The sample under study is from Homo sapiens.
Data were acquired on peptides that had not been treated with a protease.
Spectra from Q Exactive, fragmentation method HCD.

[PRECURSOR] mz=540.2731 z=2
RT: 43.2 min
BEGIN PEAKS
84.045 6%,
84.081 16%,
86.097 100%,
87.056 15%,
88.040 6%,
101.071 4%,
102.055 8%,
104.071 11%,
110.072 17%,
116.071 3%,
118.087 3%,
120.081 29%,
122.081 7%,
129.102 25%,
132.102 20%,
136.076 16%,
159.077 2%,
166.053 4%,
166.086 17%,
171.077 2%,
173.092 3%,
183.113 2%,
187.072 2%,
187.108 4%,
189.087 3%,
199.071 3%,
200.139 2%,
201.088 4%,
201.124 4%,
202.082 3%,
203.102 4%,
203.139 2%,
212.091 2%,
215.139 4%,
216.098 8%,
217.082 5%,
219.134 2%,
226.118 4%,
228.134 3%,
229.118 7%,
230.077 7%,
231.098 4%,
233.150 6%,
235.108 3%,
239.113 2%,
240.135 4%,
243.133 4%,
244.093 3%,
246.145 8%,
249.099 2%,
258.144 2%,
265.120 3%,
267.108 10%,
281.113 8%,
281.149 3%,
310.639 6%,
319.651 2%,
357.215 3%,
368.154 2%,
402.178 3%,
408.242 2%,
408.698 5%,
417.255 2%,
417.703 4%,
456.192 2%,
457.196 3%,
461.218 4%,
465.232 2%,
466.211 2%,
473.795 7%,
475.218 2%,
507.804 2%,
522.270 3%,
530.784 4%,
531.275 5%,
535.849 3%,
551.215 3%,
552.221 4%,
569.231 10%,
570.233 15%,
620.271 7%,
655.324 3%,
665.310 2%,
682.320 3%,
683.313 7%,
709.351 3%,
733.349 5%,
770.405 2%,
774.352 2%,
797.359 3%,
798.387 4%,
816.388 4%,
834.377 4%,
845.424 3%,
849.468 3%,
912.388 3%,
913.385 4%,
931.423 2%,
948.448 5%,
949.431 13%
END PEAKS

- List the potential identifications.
  * KESQM[Oxidation]LTNL	98%

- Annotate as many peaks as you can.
  immonium L/I	86.097
y1	132.102
immonium K-NH3	84.081
immonium N	87.056
y2	246.145
immonium E	102.055
y2-NH3	229.118
b5	620.271
immonium E-H2O	84.045
b5^2	310.639
b6	733.349
b8	948.448
b7-H2O^2	408.698
p-H2O^2	531.275
immonium Q	101.071
b7^2	417.703
b2-H2O	240.135
b7-H2O	816.388
y2-H2O	228.134
b8-NH3^2	466.211
b2	258.144
b8-NH3	931.423
b7-CH4SO	770.405

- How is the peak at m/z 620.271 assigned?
  The peak at m/z 620.271 belongs to b5, i.e. the first 5 residues (KESQM), charge 1+.